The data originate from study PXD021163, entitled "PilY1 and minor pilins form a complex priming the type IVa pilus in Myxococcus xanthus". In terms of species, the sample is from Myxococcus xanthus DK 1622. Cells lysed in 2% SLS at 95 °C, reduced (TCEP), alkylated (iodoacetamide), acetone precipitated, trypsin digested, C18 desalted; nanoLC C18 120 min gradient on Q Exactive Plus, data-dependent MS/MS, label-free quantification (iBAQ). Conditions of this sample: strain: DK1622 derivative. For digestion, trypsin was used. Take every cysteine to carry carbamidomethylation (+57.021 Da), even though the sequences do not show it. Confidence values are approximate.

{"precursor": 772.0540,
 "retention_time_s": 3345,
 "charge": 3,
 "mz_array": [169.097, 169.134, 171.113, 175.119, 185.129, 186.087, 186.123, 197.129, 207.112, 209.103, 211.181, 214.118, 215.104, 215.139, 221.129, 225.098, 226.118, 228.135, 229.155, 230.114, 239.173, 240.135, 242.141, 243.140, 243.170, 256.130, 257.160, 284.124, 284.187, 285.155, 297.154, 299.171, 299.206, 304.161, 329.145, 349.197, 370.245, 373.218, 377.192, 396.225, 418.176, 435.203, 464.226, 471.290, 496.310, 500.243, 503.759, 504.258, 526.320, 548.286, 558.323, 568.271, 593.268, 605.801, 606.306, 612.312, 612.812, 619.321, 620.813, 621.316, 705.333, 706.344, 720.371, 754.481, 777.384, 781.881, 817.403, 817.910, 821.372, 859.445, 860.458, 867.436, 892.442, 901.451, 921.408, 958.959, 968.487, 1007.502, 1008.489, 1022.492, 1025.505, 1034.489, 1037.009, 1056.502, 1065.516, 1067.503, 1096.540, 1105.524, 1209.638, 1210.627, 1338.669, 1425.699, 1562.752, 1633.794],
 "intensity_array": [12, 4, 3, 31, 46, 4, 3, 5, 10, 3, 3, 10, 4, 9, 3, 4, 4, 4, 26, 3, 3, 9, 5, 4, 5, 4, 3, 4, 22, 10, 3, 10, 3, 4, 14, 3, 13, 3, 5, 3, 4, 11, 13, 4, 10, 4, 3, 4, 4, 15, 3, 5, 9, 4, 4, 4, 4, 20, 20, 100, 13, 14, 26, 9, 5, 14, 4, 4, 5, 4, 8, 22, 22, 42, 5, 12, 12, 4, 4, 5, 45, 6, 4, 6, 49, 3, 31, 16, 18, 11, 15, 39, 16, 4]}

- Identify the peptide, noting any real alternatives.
  * ALGGVDPAAHSELAGTFTALMER (prob. 99%)

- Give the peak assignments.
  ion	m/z
int(PA)	169.097
int(LG)	171.113
y1	175.119
b2	185.129
int(AH)	209.103
int(GGV)	214.118
int(VD)	215.104
int(HS)	225.098
int(LGG)	228.135
int(AGT)	230.114
int(PAA)	240.135
int(DPA)	284.124
b4	299.171
y2	304.161
int(GGVD)	329.145
int(PAAH)	377.192
y3-17	418.176
y3	435.203
int(PAAHS)	464.226
y9-18(2+)	504.258
y4	548.286
int(PAAHSE)	593.268
y5	619.321
y6	720.371
y14(2+)	781.881
y15(2+)	817.403
y15(2+)+i	817.910
y7	867.436
y17-18(2+)	892.442
y17(2+)	901.451
y18(2+)	958.959
y8	968.487
y9-18	1007.502
y19(2+)	1008.489
y9	1025.505
y20(2+)	1037.009
y21-18(2+)	1056.502
y21(2+)	1065.516
y10	1096.540
b12	1105.524
y11	1209.638
y12	1338.669
y13	1425.699
y14	1562.752
y15	1633.794

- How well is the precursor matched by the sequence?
  The computed m/z is 772.0547; the error is therefore -0.9 ppm.

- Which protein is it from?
  WGR domain protein (MXAN_5849, Q1D037), residues 138 to 160.

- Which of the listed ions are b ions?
  b2, b4 and b12.